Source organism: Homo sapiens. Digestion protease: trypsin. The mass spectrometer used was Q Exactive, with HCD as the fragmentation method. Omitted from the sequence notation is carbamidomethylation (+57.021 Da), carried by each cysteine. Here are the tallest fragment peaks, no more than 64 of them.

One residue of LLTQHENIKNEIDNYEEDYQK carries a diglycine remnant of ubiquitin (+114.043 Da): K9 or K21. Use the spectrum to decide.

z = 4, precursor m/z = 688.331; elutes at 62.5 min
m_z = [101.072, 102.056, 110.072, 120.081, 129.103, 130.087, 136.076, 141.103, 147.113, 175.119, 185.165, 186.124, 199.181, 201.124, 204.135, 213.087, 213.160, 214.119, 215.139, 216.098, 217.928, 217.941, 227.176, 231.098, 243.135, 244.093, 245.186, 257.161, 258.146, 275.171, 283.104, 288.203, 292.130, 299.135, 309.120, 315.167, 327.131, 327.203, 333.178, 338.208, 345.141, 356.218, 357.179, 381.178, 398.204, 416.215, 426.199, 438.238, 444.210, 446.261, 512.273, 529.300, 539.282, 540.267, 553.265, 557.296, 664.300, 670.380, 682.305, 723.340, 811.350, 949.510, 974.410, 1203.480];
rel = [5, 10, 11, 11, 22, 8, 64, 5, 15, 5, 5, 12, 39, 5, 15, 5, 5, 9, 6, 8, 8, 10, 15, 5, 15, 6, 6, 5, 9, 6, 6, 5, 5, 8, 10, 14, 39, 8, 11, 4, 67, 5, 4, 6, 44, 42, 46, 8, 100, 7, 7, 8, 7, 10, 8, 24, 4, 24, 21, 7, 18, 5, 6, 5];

A fit to y1 at 147.113, y5 at 682.305 and y6 at 811.350 is obtained with K9 and not with K21. LLTQHENIK(+114.04)NEIDNYEEDYQK, modified at K9.

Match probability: 99%
Peaks accounted for: imm. Q (101.072), imm. E (102.056), imm. H (110.072), y1-H2O (129.103), y1-NH3 (130.087), imm. Y (136.076), y1 (147.113), a2 (199.181), b2 (227.176), y2-H2O (257.161), y2-NH3 (258.146), y2 (275.171), int ENI (357.179), y3 (438.238), y4 (553.265), y5-H2O (664.300), y5 (682.305), y6 (811.350), b8 (949.510), y7 (974.410), y9 (1203.480)